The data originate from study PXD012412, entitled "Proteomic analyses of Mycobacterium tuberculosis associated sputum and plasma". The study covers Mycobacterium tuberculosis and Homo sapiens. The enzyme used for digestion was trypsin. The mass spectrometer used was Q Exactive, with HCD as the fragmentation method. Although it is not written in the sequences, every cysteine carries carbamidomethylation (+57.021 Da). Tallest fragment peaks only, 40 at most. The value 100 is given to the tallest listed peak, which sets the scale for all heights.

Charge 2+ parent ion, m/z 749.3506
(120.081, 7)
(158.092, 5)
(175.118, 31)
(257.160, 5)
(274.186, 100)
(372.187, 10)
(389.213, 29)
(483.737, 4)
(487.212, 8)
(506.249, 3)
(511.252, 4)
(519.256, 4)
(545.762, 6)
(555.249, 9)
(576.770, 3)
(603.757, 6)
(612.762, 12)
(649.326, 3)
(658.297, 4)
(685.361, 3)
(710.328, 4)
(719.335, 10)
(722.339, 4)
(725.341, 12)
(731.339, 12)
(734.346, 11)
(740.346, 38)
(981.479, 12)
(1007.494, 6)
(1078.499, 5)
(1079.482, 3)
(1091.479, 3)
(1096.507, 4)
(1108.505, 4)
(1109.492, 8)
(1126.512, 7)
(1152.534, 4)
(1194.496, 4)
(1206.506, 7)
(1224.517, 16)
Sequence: FGQGSGPIVLDDVR plus a calcium ion in place of two protons (+37.947 Da), site not determined
Confidence: very low, 25%
Fragment ions:
(120.081, 7) [immonium F]
(158.092, 5) [y(1)-NH3]
(175.118, 31) [y(1)]
(257.160, 5) [y(2)-NH3]
(274.186, 100) [y(2)]
(372.187, 10) [y(3)-NH3]
(389.213, 29) [y(3)]
(483.737, 4) [none]
(487.212, 8) [none]
(506.249, 3) [none]
(511.252, 4) [y(9) 2+]
(519.256, 4) [none]
(545.762, 6) [y(10)-H2O 2+]
(555.249, 9) [none]
(576.770, 3) [none]
(603.757, 6) [none]
(612.762, 12) [none]
(649.326, 3) [none]
(658.297, 4) [none]
(685.361, 3) [none]
(710.328, 4) [none]
(719.335, 10) [none]
(722.339, 4) [none]
(725.341, 12) [none]
(731.339, 12) [none]
(734.346, 11) [none]
(740.346, 38) [prec-H2O 2+]
(981.479, 12) [none]
(1007.494, 6) [none]
(1078.499, 5) [none]
(1079.482, 3) [none]
(1091.479, 3) [b(11)-H2O]
(1096.507, 4) [none]
(1108.505, 4) [none]
(1109.492, 8) [b(11)]
(1126.512, 7) [none]
(1152.534, 4) [none]
(1194.496, 4) [none]
(1206.506, 7) [b(12)-H2O]
(1224.517, 16) [b(12)]